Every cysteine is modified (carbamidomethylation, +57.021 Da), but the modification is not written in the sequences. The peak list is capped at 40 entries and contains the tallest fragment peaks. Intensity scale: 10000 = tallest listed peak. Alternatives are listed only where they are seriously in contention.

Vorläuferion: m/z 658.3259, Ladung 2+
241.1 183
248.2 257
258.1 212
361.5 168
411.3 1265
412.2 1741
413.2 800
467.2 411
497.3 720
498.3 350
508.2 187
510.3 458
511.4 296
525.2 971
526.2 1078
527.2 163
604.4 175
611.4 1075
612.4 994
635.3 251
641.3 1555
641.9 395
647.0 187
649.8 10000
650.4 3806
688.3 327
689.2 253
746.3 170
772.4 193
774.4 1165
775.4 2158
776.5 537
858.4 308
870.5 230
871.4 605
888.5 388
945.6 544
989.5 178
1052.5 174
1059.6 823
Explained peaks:
- 248.2: y2 +TK
- 510.3: y4 +VY
- 611.4: y5 +T
- 774.4: y6 +Y
- 258.1: b2 +QE
- 870.5: y7-NH3
- 241.1: b2-NH3
- 412.2: b4-NH3
- 525.2: b5-NH3
- 688.3: b6-NH3
- 888.5: b8-NH3
- 411.3: y3 or b4-H2O
Match: QENGLYTVYTK
Posterior probability: 99%
Formula: C59H90N14O20; Theoretical neutral mass: 1314.6456 Da; Intensity explained: 23%; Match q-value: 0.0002; From protein: Glutathione-disulfide reductase (AB1Y20_006592, A0AB34J089); Location: 261-271; Organism: Prymnesium parvum; Observed mass: 1314.637 Da; Order taken from the database: Q1-E2, N3-L5, V8-Y9, T10-K11

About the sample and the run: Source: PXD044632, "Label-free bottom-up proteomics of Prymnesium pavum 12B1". The analysed material came from Prymnesium parvum. Sample details: strain: 12B1; material: lyophilized cell pellet; extract: tryptic peptides (urea/SDS lysate). The enzyme used for digestion was trypsin. Instrument = Orbitrap Fusion; fragmentation = CID. Low-resolution MS/MS; allow 0.5 m/z on fragment masses.